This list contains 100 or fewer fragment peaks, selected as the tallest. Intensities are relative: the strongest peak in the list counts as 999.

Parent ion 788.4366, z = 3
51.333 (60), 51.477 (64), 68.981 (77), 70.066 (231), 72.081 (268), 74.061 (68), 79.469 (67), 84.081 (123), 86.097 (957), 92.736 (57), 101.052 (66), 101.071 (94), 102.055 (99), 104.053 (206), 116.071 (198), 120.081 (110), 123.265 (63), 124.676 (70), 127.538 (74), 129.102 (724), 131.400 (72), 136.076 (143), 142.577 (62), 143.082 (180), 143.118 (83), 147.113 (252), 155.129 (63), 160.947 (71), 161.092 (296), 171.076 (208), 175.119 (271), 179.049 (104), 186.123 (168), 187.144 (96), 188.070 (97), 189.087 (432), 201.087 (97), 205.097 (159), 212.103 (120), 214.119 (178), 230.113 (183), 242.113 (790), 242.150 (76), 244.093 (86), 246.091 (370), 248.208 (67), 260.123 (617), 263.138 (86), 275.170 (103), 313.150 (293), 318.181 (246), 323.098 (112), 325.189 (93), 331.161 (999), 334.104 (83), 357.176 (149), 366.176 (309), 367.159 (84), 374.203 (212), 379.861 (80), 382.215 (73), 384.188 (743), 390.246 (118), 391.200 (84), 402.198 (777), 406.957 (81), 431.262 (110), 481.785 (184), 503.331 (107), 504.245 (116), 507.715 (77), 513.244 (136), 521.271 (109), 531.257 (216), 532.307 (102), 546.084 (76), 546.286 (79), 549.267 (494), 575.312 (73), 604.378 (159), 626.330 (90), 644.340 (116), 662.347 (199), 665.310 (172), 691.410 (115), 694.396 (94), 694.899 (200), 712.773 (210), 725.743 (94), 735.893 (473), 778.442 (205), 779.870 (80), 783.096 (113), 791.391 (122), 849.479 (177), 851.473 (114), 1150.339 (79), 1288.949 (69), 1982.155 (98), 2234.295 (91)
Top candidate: STAAAFLEGKPNITLASSTISKR
Certainty: very high
Alternatives: none found
Monoisotopic mass: 2362.2856 Da
Matched intensity: 57%
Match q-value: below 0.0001
Taxon: Cryptococcus neoformans
Measured neutral mass: 2362.288 Da
Residues whose order the peaks leave open: S1-T2, G9-K10, P11-I13, S21-K22
Explained peaks: 175.119 is y1 | 390.246 is y3 | 503.331 is y4 | 604.378 is y5 | 691.410 is y6 | 778.442 is y7 | 849.479 is y8 | 481.785 is y9 2+ | 532.307 is y10 2+ | 694.396 is y13 2+ | 851.473 is y16 2+ | 725.743 is y21 3+ | 189.087 is b2 | 260.123 is b3 | 331.161 is b4 | 402.198 is b5 | 549.267 is b6 | 662.347 is b7 | 791.391 is b8 | 171.076 is b2-H2O | 242.113 is b3-H2O | 313.150 is b4-H2O | 384.188 is b5-H2O | 531.257 is b6-H2O | 644.340 is b7-H2O | 161.092 is a2 | 374.203 is a5 | 521.271 is a6 | 143.082 is int(AA) | 186.123 is int(GK) | 212.103 is int(PN) | 214.119 is int(AAA) | 325.189 is int(PNI) | 70.066 is P immonium | 74.061 is T immonium | 84.081 is K-NH3 immonium | 86.097 is L/I immonium | 102.055 is E immonium | 120.081 is F immonium

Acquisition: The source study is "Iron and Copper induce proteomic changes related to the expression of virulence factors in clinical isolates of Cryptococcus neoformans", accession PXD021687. Sampled organism(s): Cryptococcus neoformans VNI. Conditions of this sample: strain: clinical isolate 2807 (VNI); material: cytoplasmic protein extract of yeast cells; medium: minimal medium. Proteolytic enzyme: trypsin. For these measurements the instrument was Q Exactive HF.